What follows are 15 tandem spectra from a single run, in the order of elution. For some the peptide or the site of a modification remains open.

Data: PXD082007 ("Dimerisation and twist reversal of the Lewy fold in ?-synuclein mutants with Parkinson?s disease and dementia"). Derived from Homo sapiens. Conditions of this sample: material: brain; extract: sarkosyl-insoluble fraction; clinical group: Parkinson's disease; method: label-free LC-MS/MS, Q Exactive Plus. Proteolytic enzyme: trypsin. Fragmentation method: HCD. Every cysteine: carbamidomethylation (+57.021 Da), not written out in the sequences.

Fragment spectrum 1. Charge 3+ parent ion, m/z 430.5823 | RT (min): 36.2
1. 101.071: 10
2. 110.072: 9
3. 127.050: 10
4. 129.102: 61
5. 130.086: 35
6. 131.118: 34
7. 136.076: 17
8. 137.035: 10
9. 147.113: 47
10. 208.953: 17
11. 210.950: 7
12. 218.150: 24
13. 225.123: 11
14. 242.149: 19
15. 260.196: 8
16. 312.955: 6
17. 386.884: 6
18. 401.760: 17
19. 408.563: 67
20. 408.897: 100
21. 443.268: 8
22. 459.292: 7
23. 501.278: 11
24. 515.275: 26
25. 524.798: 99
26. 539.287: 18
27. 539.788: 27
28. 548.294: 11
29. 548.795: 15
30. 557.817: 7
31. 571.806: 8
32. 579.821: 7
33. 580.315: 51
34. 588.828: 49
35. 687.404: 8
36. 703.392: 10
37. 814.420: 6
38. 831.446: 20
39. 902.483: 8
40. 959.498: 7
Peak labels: [(147.113, "y1 +K"), (218.150, "y2 +A"), (459.292, "y4 +LQ"), (443.268, "y8^2"), (524.798, "y9^2 +Y"), (588.828, "y10^2 +Q"), (242.149, "b2 +LQ"), (831.446, "b7"), (129.102, "y1-H2O"), (130.086, "y1-NH3"), (580.315, "y10-NH3^2"), (225.123, "b2-NH3"), (814.420, "b7-NH3"), (101.071, "imm. Q"), (136.076, "imm. Y")]
Likeliest peptide: LQYQRAALQAK
Assignment confidence: near certain, 99%
Modifications: none
Organism: Homo sapiens
Order not shown by the fragments: Q4-A7, L8-Q9

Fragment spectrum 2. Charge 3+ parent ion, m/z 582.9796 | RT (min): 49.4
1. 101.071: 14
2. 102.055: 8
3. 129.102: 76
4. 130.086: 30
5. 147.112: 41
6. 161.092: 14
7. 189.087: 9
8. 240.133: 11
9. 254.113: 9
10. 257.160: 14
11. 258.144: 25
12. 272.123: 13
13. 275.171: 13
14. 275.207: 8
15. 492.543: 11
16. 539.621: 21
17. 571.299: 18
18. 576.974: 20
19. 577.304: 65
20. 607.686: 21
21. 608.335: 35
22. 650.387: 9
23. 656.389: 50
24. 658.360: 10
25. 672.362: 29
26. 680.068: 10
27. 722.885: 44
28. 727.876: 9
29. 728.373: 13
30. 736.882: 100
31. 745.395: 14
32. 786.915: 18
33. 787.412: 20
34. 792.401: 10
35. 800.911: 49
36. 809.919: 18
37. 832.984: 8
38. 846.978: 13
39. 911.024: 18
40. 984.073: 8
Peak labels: [(147.112, "y1 +K"), (275.171, "y2 +Q"), (608.335, "b10^2"), (672.362, "b11^2 +Q"), (736.882, "b12^2 +E"), (800.911, "b13^2 +Q"), (129.102, "y1-H2O"), (130.086, "y1-NH3"), (257.160, "y2-H2O"), (258.144, "y2-NH3"), (727.876, "b12-H2O^2"), (728.373, "b12-NH3^2"), (792.401, "b13-NH3^2"), (101.071, "a1"), (576.974, "parent-H2O^3"), (577.304, "parent-NH3^3"), (102.055, "imm. E")]
Likeliest peptide: QFRGLQSRIEQEQK
Assignment confidence: very likely, 90%
Modifications: none
Order not shown by the fragments: Q1-E10

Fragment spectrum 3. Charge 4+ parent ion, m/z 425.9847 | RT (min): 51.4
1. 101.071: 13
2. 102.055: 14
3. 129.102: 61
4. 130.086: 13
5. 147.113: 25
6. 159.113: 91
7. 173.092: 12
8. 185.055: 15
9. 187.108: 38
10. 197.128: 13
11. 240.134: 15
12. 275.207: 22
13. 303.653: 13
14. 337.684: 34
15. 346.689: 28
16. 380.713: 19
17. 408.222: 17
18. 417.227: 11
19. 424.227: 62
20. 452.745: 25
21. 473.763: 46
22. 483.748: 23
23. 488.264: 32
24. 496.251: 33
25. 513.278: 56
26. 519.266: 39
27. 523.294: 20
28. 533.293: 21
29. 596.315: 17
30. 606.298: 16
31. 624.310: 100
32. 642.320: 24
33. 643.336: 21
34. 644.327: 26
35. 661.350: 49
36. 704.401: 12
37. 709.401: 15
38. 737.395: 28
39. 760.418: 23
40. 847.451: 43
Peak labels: [(147.113, "y1 +K"), (275.207, "y2 +K"), (533.293, "y4 +EE"), (661.350, "y5 +Q"), (760.418, "y6 +V"), (380.713, "y6^2"), (847.451, "y7 +S"), (424.227, "y7^2"), (473.763, "y8^2 +V"), (642.320, "b5"), (129.102, "y1-H2O"), (130.086, "y1-NH3"), (643.336, "y5-H2O"), (644.327, "y5-NH3"), (496.251, "b4-H2O"), (624.310, "b5-H2O"), (737.395, "b6-H2O"), (102.055, "a1"), (159.113, "internal VS-CO"), (187.108, "internal VS"), (513.278, "internal LRDQ"), (101.071, "imm. Q")]
Likeliest peptide: ELRDQIVSVQEEKK
Assignment confidence: near certain, 99%
Modifications: none
Organism: Homo sapiens
Order not shown by the fragments: E1-Q5

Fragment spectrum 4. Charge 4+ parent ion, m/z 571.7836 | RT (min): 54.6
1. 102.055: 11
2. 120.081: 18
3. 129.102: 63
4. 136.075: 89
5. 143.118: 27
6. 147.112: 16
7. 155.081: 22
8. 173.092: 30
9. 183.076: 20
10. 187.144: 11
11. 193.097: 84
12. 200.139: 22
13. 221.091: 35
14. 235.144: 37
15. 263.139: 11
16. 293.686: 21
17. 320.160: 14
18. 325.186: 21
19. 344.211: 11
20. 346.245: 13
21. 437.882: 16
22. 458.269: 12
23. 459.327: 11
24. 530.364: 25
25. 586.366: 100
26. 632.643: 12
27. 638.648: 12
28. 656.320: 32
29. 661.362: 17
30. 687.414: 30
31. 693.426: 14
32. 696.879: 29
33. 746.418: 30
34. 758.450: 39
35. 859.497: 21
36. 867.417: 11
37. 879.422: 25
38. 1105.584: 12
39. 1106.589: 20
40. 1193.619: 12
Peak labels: [(147.112, "y1 +K"), (586.366, "y5"), (293.686, "y5^2"), (687.414, "y6 +T"), (344.211, "y6^2"), (758.450, "y7 +A"), (859.497, "y8 +T"), (638.648, "y18^3"), (129.102, "y1-H2O"), (183.076, "b2-H2O"), (102.055, "a1"), (173.092, "a2")]
Likeliest peptide: EAGLSQSHDDLSNATATPSVRK
Assignment confidence: very likely, 90%
Modifications: none
Organism: Homo sapiens
Order not shown by the fragments: E1-L4, S5-A14, P18-R21
Further peaks fit a co-eluting peptide: GYVAKSPDEAYAIAKK (3+, m/z 570.97): b2 221.091, b3 320.160, y3 346.245, y4 459.327, y5 530.364, y6 693.426, y10 1105.584

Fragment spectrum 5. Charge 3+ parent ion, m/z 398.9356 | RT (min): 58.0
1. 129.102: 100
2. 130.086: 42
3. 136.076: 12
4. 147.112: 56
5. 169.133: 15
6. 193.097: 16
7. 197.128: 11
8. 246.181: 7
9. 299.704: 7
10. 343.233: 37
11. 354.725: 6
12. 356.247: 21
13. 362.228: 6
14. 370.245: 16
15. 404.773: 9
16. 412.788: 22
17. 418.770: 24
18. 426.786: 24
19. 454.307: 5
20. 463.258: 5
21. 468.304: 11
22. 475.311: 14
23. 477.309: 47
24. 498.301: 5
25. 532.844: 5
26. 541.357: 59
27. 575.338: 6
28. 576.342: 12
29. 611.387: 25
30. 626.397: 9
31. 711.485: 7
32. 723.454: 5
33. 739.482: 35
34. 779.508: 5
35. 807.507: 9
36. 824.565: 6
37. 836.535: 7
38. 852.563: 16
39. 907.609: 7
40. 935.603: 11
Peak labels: [(147.112, "y1 +K"), (246.181, "y2 +V"), (343.233, "y3 +P"), (824.565, "y7"), (412.788, "y7^2"), (477.309, "y8^2 +E"), (541.357, "y9^2 +K"), (626.397, "b5"), (739.482, "b6 +L"), (370.245, "b6^2"), (852.563, "b7 +I"), (426.786, "b7^2"), (475.311, "b8^2 +P"), (129.102, "y1-H2O"), (130.086, "y1-NH3"), (935.603, "y8-H2O"), (468.304, "y8-H2O^2"), (532.844, "y9-NH3^2"), (711.485, "a6"), (169.133, "internal PV-CO"), (197.128, "internal PV"), (498.301, "internal ERVL")]
Likeliest peptide: LKERVLIPVK
Assignment confidence: near certain, 99%
Modifications: none
Organism: Homo sapiens
Order not shown by the fragments: R4-V5

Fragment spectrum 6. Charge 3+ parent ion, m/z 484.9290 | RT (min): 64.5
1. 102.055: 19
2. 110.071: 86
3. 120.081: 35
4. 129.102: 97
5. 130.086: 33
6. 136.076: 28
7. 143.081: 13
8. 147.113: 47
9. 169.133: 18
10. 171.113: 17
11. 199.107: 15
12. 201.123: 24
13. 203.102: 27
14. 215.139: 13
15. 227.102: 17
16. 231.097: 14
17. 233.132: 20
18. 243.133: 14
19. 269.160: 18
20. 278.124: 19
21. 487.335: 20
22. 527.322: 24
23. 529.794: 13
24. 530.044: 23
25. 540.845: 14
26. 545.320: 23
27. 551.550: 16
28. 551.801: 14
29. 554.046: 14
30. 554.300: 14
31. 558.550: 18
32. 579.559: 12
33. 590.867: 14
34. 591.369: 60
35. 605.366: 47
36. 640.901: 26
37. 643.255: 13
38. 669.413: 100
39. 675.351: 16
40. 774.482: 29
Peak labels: [(147.113, "y1 +K"), (487.335, "y4 +AIR"), (774.482, "y7 +SSL"), (231.097, "b2 +TE"), (129.102, "y1-H2O"), (130.086, "y1-NH3"), (203.102, "a2"), (102.055, "imm. E")]
Likeliest peptide: TETM[+15.9949]TVSSLAIRK
Assignment confidence: very likely, 90%
Modifications: oxidation on M4
Organism: Homo sapiens
Order not shown by the fragments: T1-E2, T3-V6, S7-L9, A10-R12

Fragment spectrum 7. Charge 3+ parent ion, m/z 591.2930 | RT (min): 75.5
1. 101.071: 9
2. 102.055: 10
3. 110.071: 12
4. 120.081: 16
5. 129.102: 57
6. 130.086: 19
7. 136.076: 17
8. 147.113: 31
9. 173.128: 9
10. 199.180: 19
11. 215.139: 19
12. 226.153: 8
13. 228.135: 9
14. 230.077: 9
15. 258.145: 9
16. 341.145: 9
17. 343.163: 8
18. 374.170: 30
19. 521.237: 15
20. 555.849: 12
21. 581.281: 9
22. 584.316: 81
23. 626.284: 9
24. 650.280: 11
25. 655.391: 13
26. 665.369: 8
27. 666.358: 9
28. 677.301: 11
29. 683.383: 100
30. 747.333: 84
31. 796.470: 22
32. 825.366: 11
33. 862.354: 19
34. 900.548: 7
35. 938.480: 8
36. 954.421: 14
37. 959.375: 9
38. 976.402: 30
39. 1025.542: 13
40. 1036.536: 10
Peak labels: [(147.113, "y1 +K"), (521.237, "y4 +NME"), (650.280, "y5 +E"), (747.333, "y6 +P"), (374.170, "y6^2"), (862.354, "y7 +D"), (976.402, "y8 +N"), (584.316, "b5"), (683.383, "b6 +V"), (796.470, "b7 +L"), (1025.542, "b9 +ND"), (129.102, "y1-H2O"), (130.086, "y1-NH3"), (258.145, "y2-H2O"), (959.375, "y8-NH3"), (665.369, "b6-H2O"), (666.358, "b6-NH3"), (101.071, "a1"), (655.391, "a6"), (228.135, "internal LN"), (230.077, "internal ND"), (341.145, "internal PEN"), (343.163, "internal LND"), (102.055, "imm. E")]
Likeliest peptide: QRVAEVLNDPENMEK
Assignment confidence: near certain, 99%
Modifications: none
Organism: Homo sapiens
Order not shown by the fragments: Q1-E5, N12-E14

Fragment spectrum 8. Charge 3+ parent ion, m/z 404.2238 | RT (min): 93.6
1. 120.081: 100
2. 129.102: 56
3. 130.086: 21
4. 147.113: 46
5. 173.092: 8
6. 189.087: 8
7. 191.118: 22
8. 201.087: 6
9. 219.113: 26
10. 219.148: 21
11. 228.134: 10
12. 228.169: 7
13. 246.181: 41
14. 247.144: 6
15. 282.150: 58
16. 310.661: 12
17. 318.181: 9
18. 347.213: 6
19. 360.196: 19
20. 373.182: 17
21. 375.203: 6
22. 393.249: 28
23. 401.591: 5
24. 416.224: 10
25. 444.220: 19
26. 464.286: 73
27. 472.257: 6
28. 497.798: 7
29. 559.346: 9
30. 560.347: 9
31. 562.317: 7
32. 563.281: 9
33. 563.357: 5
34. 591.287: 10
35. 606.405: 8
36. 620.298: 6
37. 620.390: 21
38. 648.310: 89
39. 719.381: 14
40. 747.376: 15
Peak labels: [(147.113, "y1 +K"), (246.181, "y2 +V"), (393.249, "y3 +F"), (464.286, "y4 +A"), (563.357, "y5 +V"), (497.798, "y9^2"), (562.317, "y10^2 +E"), (373.182, "b3 +SER"), (444.220, "b4 +A"), (591.287, "b5 +F"), (648.310, "b6 +G"), (747.376, "b7 +V"), (129.102, "y1-H2O"), (130.086, "y1-NH3"), (228.169, "y2-H2O"), (189.087, "a2"), (416.224, "a4"), (719.381, "a7"), (191.118, "internal AF-CO"), (219.113, "internal AF"), (219.148, "internal FV-CO"), (228.134, "internal GVA"), (247.144, "internal FV"), (318.181, "internal VAF"), (375.203, "internal AFGV"), (120.081, "imm. F")]
Likeliest peptide: SERAFGVAFVK
Assignment confidence: near certain, 99%
Modifications: none
Organism: Homo sapiens
Order not shown by the fragments: none

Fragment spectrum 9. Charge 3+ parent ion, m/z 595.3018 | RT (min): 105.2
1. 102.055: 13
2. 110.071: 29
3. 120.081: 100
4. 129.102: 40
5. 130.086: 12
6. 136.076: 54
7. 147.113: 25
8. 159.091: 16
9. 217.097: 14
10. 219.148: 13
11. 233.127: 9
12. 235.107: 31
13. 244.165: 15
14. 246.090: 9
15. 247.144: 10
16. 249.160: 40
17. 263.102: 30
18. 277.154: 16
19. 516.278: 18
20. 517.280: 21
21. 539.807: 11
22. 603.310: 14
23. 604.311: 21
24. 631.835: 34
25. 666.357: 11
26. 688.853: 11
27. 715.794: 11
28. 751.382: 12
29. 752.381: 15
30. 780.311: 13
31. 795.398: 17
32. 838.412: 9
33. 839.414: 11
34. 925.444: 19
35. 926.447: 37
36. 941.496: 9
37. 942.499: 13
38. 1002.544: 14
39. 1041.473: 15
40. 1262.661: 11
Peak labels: [(147.113, "y1 +K"), (244.165, "y2 +P"), (1002.544, "y9"), (1262.661, "y11 +PY"), (631.835, "y11^2"), (688.853, "y12^2 +N"), (277.154, "b2 +LY"), (129.102, "y1-H2O"), (130.086, "y1-NH3"), (249.160, "a2"), (102.055, "imm. E"), (136.076, "imm. Y")]
Likeliest peptide: LYMNPYAESELKTPK
Assignment confidence: very likely, 90%
Modifications: none
Organism: Homo sapiens
Order not shown by the fragments: L1-Y2, P5-Y6, A7-T13

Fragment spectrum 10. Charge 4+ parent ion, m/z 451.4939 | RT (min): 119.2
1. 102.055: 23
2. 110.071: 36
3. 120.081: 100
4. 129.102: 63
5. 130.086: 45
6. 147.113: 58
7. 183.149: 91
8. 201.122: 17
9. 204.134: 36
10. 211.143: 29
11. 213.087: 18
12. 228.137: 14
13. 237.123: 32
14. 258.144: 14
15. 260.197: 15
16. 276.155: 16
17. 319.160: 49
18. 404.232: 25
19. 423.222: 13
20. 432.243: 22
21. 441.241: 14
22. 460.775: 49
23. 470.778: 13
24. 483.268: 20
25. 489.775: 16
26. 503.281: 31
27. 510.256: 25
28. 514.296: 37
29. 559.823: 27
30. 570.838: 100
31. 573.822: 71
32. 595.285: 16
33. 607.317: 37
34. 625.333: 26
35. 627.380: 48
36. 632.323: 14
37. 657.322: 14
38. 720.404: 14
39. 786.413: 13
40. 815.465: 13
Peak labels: [(147.113, "y1 +K"), (276.155, "y2 +E"), (423.222, "y3 +F"), (510.256, "y4 +S"), (657.322, "y5 +F"), (625.333, "y10^2"), (483.268, "b4"), (404.232, "b7^2 +APR"), (460.775, "b8^2 +L"), (573.822, "b10^2 +PE"), (129.102, "y1-H2O"), (130.086, "y1-NH3"), (258.144, "y2-H2O"), (102.055, "imm. E"), (120.081, "imm. F")]
Likeliest peptide: TRPQAPRLPEFSFEK
Assignment confidence: near certain, 99%
Modifications: none
Organism: Homo sapiens
Order not shown by the fragments: T1-Q4, P6-R7, P9-E10

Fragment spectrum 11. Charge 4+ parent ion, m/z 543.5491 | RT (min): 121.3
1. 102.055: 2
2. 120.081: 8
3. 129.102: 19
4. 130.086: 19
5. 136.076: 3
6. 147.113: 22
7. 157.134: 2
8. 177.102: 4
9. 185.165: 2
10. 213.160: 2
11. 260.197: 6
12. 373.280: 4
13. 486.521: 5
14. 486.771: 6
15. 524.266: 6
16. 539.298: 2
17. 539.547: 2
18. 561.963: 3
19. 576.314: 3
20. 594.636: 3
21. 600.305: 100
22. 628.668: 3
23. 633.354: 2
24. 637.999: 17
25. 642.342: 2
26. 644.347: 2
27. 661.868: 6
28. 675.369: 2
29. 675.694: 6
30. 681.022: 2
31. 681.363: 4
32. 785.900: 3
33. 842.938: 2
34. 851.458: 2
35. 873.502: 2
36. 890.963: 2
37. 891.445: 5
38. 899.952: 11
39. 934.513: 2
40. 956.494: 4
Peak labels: [(147.113, "y1 +K"), (260.197, "y2 +L"), (373.280, "y3 +I"), (486.521, "y16^4"), (561.963, "b14^3"), (899.952, "b15^2 +D"), (600.305, "b15^3"), (956.494, "b16^2 +I"), (637.999, "b16^3"), (675.694, "b17^3 +L"), (129.102, "y1-H2O"), (130.086, "y1-NH3"), (633.354, "b10-NH3^2"), (661.868, "b11-NH3^2"), (891.445, "b15-NH3^2"), (185.165, "internal VL-CO"), (213.160, "internal VL"), (102.055, "imm. E"), (120.081, "imm. F"), (486.771, "y16^4 M+1")]
Likeliest peptide: LDRPRFERVLGPCSDILK
Assignment confidence: toss-up, 60%
Alternatives: none of these (toss-up, 40%)

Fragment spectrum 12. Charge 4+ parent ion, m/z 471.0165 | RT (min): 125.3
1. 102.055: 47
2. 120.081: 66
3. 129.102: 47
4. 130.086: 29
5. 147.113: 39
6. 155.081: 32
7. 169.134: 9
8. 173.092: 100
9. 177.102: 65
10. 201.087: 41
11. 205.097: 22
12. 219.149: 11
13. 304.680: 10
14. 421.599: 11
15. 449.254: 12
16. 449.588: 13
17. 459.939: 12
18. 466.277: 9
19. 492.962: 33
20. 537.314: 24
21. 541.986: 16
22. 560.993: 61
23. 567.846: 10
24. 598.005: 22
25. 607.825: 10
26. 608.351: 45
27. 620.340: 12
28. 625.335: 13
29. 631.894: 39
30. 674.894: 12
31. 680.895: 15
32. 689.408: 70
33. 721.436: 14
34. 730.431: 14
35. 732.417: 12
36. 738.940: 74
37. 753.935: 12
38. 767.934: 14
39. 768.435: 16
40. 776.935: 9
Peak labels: [(147.113, "y1 +K"), (631.894, "y11^2"), (421.599, "y11^3"), (689.408, "y12^2 +D"), (459.939, "y12^3"), (738.940, "y13^2 +V"), (492.962, "y13^3"), (541.986, "y14^3 +F"), (560.993, "y15^3 +G"), (201.087, "b2 +AE"), (129.102, "y1-H2O"), (130.086, "y1-NH3"), (680.895, "y12-NH3^2"), (730.431, "y13-NH3^2"), (173.092, "a2"), (177.102, "internal GF-CO"), (205.097, "internal GF"), (102.055, "imm. E"), (120.081, "imm. F")]
Likeliest peptide: AEGFVDALHRVRQIAAK
Assignment confidence: very likely, 90%
Modifications: none
Organism: Homo sapiens
Order not shown by the fragments: A1-E2, A7-A16
Further peaks fit a co-eluting peptide: M[+15.9949]ALDIEIAAYRK (3+, m/z 470.59): y3 466.277, y4 537.314, y5 608.351, y6 721.436

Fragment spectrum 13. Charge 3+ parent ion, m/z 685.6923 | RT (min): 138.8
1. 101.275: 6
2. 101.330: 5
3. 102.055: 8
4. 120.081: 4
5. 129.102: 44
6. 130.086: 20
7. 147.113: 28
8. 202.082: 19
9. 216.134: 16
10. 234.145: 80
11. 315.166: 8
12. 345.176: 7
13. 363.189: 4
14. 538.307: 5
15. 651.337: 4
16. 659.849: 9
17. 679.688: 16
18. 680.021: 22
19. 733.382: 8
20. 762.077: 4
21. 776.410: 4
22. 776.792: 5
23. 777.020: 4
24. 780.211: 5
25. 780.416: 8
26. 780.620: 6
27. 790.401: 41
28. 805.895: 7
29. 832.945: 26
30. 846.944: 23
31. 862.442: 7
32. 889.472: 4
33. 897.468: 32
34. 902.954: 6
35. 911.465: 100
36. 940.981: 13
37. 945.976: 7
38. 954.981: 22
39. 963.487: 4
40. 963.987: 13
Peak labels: [(147.113, "y1 +K"), (234.145, "y2 +S"), (363.189, "y3 +E"), (202.082, "b2 +SN"), (315.166, "b3 +L"), (538.307, "b9^2"), (659.849, "b11^2 +NE"), (733.382, "b12^2 +F"), (790.401, "b13^2 +N"), (846.944, "b14^2 +L"), (911.465, "b15^2 +E"), (954.981, "b16^2 +S"), (129.102, "y1-H2O"), (130.086, "y1-NH3"), (216.134, "y2-H2O"), (345.176, "y3-H2O"), (805.895, "y13-NH3^2"), (862.442, "y14-NH3^2"), (651.337, "b11-NH3^2"), (902.954, "b15-NH3^2"), (945.976, "b16-H2O^2"), (679.688, "parent-H2O^3"), (680.021, "parent-NH3^3"), (102.055, "imm. E"), (120.081, "imm. F")]
Likeliest peptide: SNLLSRFTRNEFNLESK
Assignment confidence: near certain, 99%
Modifications: none
Order not shown by the fragments: S1-N2, L4-R9, N10-E11

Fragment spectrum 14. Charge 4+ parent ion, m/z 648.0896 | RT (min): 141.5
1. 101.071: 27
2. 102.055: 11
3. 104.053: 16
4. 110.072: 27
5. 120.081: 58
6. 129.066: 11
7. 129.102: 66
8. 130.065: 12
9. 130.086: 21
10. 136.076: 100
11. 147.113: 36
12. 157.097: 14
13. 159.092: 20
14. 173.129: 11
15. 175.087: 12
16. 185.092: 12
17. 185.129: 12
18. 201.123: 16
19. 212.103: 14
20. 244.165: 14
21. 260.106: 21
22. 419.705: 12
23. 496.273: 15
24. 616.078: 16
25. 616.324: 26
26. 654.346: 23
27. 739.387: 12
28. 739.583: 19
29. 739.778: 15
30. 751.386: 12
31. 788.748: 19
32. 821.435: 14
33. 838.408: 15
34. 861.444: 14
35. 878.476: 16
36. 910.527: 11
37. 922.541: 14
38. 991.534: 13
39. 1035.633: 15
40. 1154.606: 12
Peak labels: [(147.113, "y1 +K"), (878.476, "y9"), (654.346, "y13^2"), (788.748, "y21^3"), (616.078, "y22^4 +P"), (129.066, "b2 +GA"), (991.534, "b9"), (496.273, "b9^2"), (129.102, "y1-H2O"), (130.086, "y1-NH3"), (101.071, "a2"), (157.097, "internal PS-CO"), (185.092, "internal PS"), (185.129, "internal AL"), (212.103, "internal PN"), (110.072, "imm. H"), (120.081, "imm. F"), (136.076, "imm. Y"), (616.324, "y22^4 M+1")]
Likeliest peptide: GAPSFVRLYQYPNFAGPHAALANK
Assignment confidence: very likely, 90%
Modifications: none
Organism: Homo sapiens
Order not shown by the fragments: G1-A2, S4-Y9, Q10-Y11, P12-A15, G16-N23

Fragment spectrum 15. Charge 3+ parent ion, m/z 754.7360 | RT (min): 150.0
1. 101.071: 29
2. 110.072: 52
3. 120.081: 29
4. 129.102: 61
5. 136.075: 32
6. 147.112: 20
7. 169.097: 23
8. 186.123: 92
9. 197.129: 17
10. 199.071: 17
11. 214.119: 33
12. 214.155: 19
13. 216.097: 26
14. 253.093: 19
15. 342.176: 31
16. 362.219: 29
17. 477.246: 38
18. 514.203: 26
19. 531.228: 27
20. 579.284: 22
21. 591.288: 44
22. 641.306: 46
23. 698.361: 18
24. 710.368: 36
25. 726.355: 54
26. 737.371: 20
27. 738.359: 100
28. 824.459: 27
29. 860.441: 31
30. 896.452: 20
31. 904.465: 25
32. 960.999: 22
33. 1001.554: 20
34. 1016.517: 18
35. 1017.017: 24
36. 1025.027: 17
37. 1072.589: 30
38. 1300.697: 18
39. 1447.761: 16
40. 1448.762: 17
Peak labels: [(147.112, "y1 +K"), (1001.554, "y8"), (1072.589, "y9 +A"), (1300.697, "y11 +DI"), (1447.761, "y12 +F"), (824.459, "y14^2 +SI"), (904.465, "y15^2 +C"), (960.999, "y16^2 +I"), (1025.027, "y17^2 +Q"), (214.119, "b2 +NV"), (342.176, "b3 +Q"), (129.102, "y1-H2O"), (1016.517, "y17-NH3^2"), (186.123, "a2"), (101.071, "imm. Q"), (120.081, "imm. F"), (1017.017, "y17-NH3^2 M+1"), (1448.762, "y12 M+1")]
Likeliest peptide: NVQICSIFDIATELNRLQK
Assignment confidence: very likely, 90%
Modifications: only the fixed ones
Organism: Homo sapiens
Order not shown by the fragments: N1-V2, S6-I7, D9-I10, T12-Q18